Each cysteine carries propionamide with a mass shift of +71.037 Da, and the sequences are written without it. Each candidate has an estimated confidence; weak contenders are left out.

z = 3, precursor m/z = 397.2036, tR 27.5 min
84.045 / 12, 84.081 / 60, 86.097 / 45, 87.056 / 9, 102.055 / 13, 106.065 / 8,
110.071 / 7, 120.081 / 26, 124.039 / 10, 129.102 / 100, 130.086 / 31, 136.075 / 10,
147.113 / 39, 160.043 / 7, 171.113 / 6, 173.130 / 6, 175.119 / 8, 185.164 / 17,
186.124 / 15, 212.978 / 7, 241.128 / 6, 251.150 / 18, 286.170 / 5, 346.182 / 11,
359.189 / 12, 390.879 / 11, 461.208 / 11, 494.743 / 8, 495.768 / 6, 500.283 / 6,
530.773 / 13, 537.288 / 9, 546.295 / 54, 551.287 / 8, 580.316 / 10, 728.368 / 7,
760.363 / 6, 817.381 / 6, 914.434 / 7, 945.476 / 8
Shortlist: {"NPIKFEDGNR": "highly likely"}
Mods: none; Formula: C51H80N16O17; Monoisotopic mass: 1188.5887 Da; Backbone bonds with an ion: 4 of 9; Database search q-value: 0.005; Source protein: Protein disulfide-isomerase A4 (PDIA4, F1MEN8); Location: 611-620; Protein's organism: Bos taurus; Order taken from the database: P2-E6, G8-N9
Labelled peaks:
84.045 / 12 <immonium E-H2O>, 84.081 / 60 <immonium K-NH3>, 86.097 / 45 <immonium L/I>, 87.056 / 9 <a1>, 102.055 / 13 <immonium E>, 106.065 / 8 <none>,
110.071 / 7 <none>, 120.081 / 26 <immonium F>, 124.039 / 10 <none>, 129.102 / 100 <none>, 130.086 / 31 <none>, 136.075 / 10 <none>,
147.113 / 39 <none>, 160.043 / 7 <none>, 171.113 / 6 <none>, 173.130 / 6 <none>, 175.119 / 8 <y1>, 185.164 / 17 <none>,
186.124 / 15 <none>, 212.978 / 7 <none>, 241.128 / 6 <none>, 251.150 / 18 <none>, 286.170 / 5 <none>, 346.182 / 11 <y3>,
359.189 / 12 <y9^3>, 390.879 / 11 <none>, 461.208 / 11 <y4>, 494.743 / 8 <none>, 495.768 / 6 <none>, 500.283 / 6 <none>,
530.773 / 13 <none>, 537.288 / 9 <none>, 546.295 / 54 <none>, 551.287 / 8 <none>, 580.316 / 10 <none>, 728.368 / 7 <none>,
760.363 / 6 <none>, 817.381 / 6 <none>, 914.434 / 7 <none>, 945.476 / 8 <none>

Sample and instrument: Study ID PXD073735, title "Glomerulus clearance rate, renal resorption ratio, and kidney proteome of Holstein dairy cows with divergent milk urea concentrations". The sample under study is from Bos taurus. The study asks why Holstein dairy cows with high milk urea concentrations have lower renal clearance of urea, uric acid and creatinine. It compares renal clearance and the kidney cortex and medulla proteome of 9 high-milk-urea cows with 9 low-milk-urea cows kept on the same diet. Recorded for this sample: strain: German Holstein; material: kidney cortex and medulla; medium: total mixed ration, 15% crude protein. The digest was prepared with trypsin. Acquisition instrument: Q Exactive HF.